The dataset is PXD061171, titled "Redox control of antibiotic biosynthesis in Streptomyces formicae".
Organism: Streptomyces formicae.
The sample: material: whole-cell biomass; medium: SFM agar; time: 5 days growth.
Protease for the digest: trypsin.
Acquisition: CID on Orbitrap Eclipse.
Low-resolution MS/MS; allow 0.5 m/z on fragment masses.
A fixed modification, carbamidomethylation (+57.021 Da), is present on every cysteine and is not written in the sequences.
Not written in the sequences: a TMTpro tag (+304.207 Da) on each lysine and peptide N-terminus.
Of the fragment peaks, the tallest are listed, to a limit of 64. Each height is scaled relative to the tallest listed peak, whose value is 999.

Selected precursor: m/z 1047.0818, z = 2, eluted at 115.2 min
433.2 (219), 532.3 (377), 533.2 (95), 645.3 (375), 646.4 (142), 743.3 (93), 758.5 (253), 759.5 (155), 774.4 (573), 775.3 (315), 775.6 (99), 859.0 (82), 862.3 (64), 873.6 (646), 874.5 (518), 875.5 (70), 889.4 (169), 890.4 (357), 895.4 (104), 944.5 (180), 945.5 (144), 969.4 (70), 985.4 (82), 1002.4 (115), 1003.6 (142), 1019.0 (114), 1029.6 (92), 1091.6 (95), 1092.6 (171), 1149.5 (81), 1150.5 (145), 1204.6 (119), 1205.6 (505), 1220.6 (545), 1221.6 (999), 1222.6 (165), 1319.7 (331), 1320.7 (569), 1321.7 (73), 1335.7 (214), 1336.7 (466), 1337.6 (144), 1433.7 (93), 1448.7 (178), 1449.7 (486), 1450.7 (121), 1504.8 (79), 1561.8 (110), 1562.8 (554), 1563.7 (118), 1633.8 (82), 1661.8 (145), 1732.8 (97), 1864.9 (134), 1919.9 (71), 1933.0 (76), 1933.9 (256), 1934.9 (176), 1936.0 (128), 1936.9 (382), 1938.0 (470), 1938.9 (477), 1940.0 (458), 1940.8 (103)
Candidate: GAVLLDAFLDLAEQASR, very strong
Molecular formula: C87[13C]7H154N22[15N]2O29 | Theoretical neutral mass: 2092.1489 Da | Mass error: +0.1 ppm | Taxon: Streptomyces formicae | Observed mass: 2092.149 Da
Ion assignments: 433.2: b(2), 532.3: b(3), 533.2: b(3) iso1, 645.3: b(4), 646.4: b(4) iso1, 758.5: b(5), 759.5: b(5) iso1, 774.4: y(7), 775.3: y(7) iso1, 873.6: b(6), 889.4: y(8), 944.5: b(7), 985.4: y(9)-NH3, 1002.4: y(9), 1091.6: b(8), 1149.5: y(10), 1204.6: b(9), 1220.6: y(11), 1319.7: b(10), 1335.7: y(12), 1448.7: y(13), 1561.8: y(14)